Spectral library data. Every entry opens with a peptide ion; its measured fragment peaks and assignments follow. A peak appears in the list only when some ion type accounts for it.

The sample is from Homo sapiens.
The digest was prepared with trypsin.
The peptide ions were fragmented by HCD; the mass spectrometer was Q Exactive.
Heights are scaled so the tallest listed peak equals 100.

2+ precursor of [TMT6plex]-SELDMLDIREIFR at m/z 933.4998
m/z = 120.081 | y = 16 | label = Imm-F; m/z = 175.119 | y = 21 | label = y_1; m/z = 230.170 | y = 100 | label = whole tag
m/z = 317.202 | y = 12 | label = b_1; m/z = 417.253 | y = 13 | label = y_6^2; m/z = 418.250 | y = 9 | label = a_2
m/z = 435.272 | y = 8 | label = y_3; m/z = 446.245 | y = 29 | label = b_2; m/z = 564.314 | y = 8 | label = y_4
m/z = 596.829 | y = 13 | label = y_9^2; m/z = 674.357 | y = 52 | label = b_4; m/z = 772.906 | y = 10 | label = b_11^2
m/z = 805.396 | y = 14 | label = b_5; m/z = 816.470 | y = 19 | label = y_6-NH3; m/z = 833.501 | y = 27 | label = y_6
m/z = 924.493 | y = 14 | label = precursor-H2O^2; m/z = 924.990 | y = 22 | label = precursor-NH3^2; m/z = 1033.508 | y = 45 | label = b_7
m/z = 1175.633 | y = 8 | label = y_9-NH3; m/z = 1192.654 | y = 12 | label = y_9
Match confidence: 0.99

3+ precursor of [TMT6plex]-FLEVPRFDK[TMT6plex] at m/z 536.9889
m/z = 120.081 | y = 27 | label = Imm-F; m/z = 230.170 | y = 100 | label = whole tag; m/z = 243.134 | y = 6 | label = internal-LE
m/z = 349.244 | y = 7 | label = a_1; m/z = 376.276 | y = 52 | label = y_1; m/z = 377.239 | y = 22 | label = b_1
m/z = 389.227 | y = 5 | label = y_4-NH3^2; m/z = 437.753 | y = 11 | label = y_5-NH3^2; m/z = 446.267 | y = 10 | label = y_5^2
m/z = 462.329 | y = 5 | label = a_2; m/z = 486.297 | y = 8 | label = b_6^2; m/z = 490.323 | y = 36 | label = b_2
m/z = 491.299 | y = 11 | label = y_2; m/z = 495.800 | y = 24 | label = y_6^2; m/z = 560.323 | y = 5 | label = y_7^2
m/z = 591.370 | y = 12 | label = a_3; m/z = 616.866 | y = 7 | label = y_8^2; m/z = 617.344 | y = 15 | label = b_8^2
m/z = 619.365 | y = 69 | label = b_3; m/z = 638.372 | y = 24 | label = y_3; m/z = 718.436 | y = 21 | label = b_4
m/z = 777.447 | y = 7 | label = y_4-NH3; m/z = 874.499 | y = 16 | label = y_5-NH3
Match confidence: 0.99

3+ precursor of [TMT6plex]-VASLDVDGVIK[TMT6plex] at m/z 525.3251
m/z = 157.097 | y = 1 | label = internal-GV; m/z = 173.056 | y = 2 | label = internal-DG; m/z = 187.108 | y = 8 | label = internal-DV-CO
m/z = 201.124 | y = 2 | label = internal-SL; m/z = 215.103 | y = 7 | label = internal-DV; m/z = 229.119 | y = 2 | label = internal-LD
m/z = 230.170 | y = 36 | label = whole tag; m/z = 272.124 | y = 4 | label = internal-VDG; m/z = 301.244 | y = 8 | label = a_1
m/z = 329.239 | y = 16 | label = b_1; m/z = 330.129 | y = 2 | label = internal-DVD; m/z = 359.249 | y = 2 | label = y_1-NH3
m/z = 372.281 | y = 3 | label = a_2; m/z = 376.276 | y = 70 | label = y_1; m/z = 400.276 | y = 18 | label = b_2
m/z = 459.313 | y = 3 | label = a_3; m/z = 469.297 | y = 8 | label = b_3-H2O; m/z = 487.308 | y = 32 | label = b_3
m/z = 489.360 | y = 87 | label = y_2; m/z = 572.398 | y = 5 | label = a_4; m/z = 582.381 | y = 6 | label = b_4-H2O
m/z = 588.428 | y = 5 | label = y_3; m/z = 600.392 | y = 16 | label = b_4; m/z = 645.451 | y = 12 | label = y_4
m/z = 697.410 | y = 2 | label = b_5-H2O; m/z = 715.419 | y = 100 | label = b_5; m/z = 760.476 | y = 8 | label = y_5
m/z = 786.493 | y = 1 | label = a_6; m/z = 814.489 | y = 5 | label = b_6; m/z = 911.508 | y = 1 | label = b_7-H2O
m/z = 929.514 | y = 13 | label = b_7; m/z = 986.536 | y = 19 | label = b_8
Match confidence: 0.99

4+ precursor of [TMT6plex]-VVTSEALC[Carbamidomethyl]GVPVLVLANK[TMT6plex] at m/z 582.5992
m/z = 133.043 | y = 10 | label = Imm-C(cam); m/z = 230.171 | y = 100 | label = whole tag; m/z = 310.213 | y = 39 | label = internal-PVL
m/z = 317.129 | y = 7 | label = internal-C[Carbamidomethyl]GV; m/z = 329.239 | y = 25 | label = b_1; m/z = 376.276 | y = 68 | label = y_1
m/z = 409.279 | y = 8 | label = internal-VPVL; m/z = 428.308 | y = 21 | label = b_2; m/z = 490.321 | y = 71 | label = y_2
m/z = 529.355 | y = 15 | label = b_3; m/z = 561.357 | y = 67 | label = y_3; m/z = 598.378 | y = 8 | label = b_4-H2O
m/z = 616.388 | y = 18 | label = b_4; m/z = 674.440 | y = 33 | label = y_4; m/z = 727.417 | y = 7 | label = b_5-H2O
m/z = 745.430 | y = 57 | label = b_5; m/z = 773.512 | y = 19 | label = y_5; m/z = 816.467 | y = 70 | label = b_6
m/z = 929.549 | y = 18 | label = b_7; m/z = 1245.668 | y = 18 | label = b_10
Match confidence: 0.99

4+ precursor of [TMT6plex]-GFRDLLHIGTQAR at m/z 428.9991
m/z = 120.081 | y = 13 | label = Imm-F; m/z = 158.092 | y = 15 | label = y_1-NH3; m/z = 175.119 | y = 27 | label = y_1
m/z = 223.155 | y = 5 | label = internal-LH-CO; m/z = 229.129 | y = 6 | label = y_2-NH3; m/z = 230.113 | y = 5 | label = internal-TQ
m/z = 230.170 | y = 28 | label = whole tag; m/z = 246.156 | y = 9 | label = y_2; m/z = 251.150 | y = 4 | label = internal-LH
m/z = 269.124 | y = 10 | label = internal-GTQ-H2O; m/z = 287.134 | y = 5 | label = internal-GTQ; m/z = 287.191 | y = 4 | label = b_1
m/z = 295.684 | y = 9 | label = b_3^2; m/z = 353.197 | y = 100 | label = b_4^2; m/z = 357.188 | y = 8 | label = y_3-NH3
m/z = 374.215 | y = 10 | label = y_3; m/z = 409.739 | y = 35 | label = b_5^2; m/z = 434.259 | y = 4 | label = b_2
m/z = 466.282 | y = 49 | label = b_6^2; m/z = 475.263 | y = 12 | label = y_4; m/z = 514.273 | y = 13 | label = y_5-H2O
m/z = 515.254 | y = 8 | label = y_5-NH3; m/z = 532.284 | y = 94 | label = y_5; m/z = 534.810 | y = 27 | label = b_7^2
m/z = 645.367 | y = 21 | label = y_6; m/z = 688.362 | y = 20 | label = b_4-NH3; m/z = 705.386 | y = 9 | label = b_4
m/z = 790.476 | y = 4 | label = a_5; m/z = 801.442 | y = 8 | label = b_5-NH3; m/z = 818.472 | y = 11 | label = b_5
m/z = 903.562 | y = 12 | label = a_6; m/z = 914.525 | y = 5 | label = b_6-NH3; m/z = 931.555 | y = 15 | label = b_6
Match confidence: 0.99

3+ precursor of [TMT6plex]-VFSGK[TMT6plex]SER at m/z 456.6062
m/z = 120.081 | y = 26 | label = Imm-F; m/z = 158.093 | y = 10 | label = y_1-NH3; m/z = 175.119 | y = 54 | label = y_1
m/z = 230.170 | y = 100 | label = whole tag; m/z = 301.244 | y = 15 | label = a_1; m/z = 329.239 | y = 21 | label = b_1
m/z = 403.243 | y = 6 | label = y_5^2; m/z = 446.755 | y = 6 | label = y_6^2; m/z = 450.603 | y = 3 | label = precursor-H2O^3
m/z = 476.307 | y = 9 | label = b_2; m/z = 489.313 | y = 16 | label = b_5^2; m/z = 520.290 | y = 24 | label = y_7^2
m/z = 532.829 | y = 9 | label = b_6^2; m/z = 563.340 | y = 6 | label = b_3; m/z = 597.353 | y = 11 | label = b_7^2
m/z = 875.481 | y = 3 | label = y_6-NH3; m/z = 892.504 | y = 3 | label = y_6; m/z = 1022.537 | y = 3 | label = y_7-NH3
m/z = 1039.572 | y = 11 | label = y_7
Match confidence: 0.99